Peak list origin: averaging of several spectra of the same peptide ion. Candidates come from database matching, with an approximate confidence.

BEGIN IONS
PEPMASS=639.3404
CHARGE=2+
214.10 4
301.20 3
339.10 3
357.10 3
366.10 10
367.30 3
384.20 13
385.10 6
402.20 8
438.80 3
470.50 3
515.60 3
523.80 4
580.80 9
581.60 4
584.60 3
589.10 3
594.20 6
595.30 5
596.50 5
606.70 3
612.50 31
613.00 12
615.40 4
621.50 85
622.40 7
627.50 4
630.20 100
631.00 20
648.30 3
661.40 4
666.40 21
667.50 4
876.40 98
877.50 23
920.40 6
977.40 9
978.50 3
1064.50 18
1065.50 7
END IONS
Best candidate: VNSTPLPSFTSK (prob. 0.90)
Mods: none
Cleavages seen: 4 of 11
Order not fixed by the main ion series: V1-N2, P5-L6, P7-K12
Interpreted peaks: prec-H2O++ 630.20, y8 876.40, b6 612.50, y8 isotope 877.50, y6 666.40, y10 1064.50, b4-H2O 384.20, y11-H2O++ 580.80, y9 977.40, b4 402.20, y10 isotope 1065.50, b6-H2O 594.20, b2 214.10, y6 isotope 667.50, y9 isotope 978.50, y6-H2O 648.30, y8++ 438.80, b3 301.20

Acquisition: Sample from Rattus norvegicus. Peptides were fragmented with CID. The fragment scans are low resolution (about ±0.5 m/z).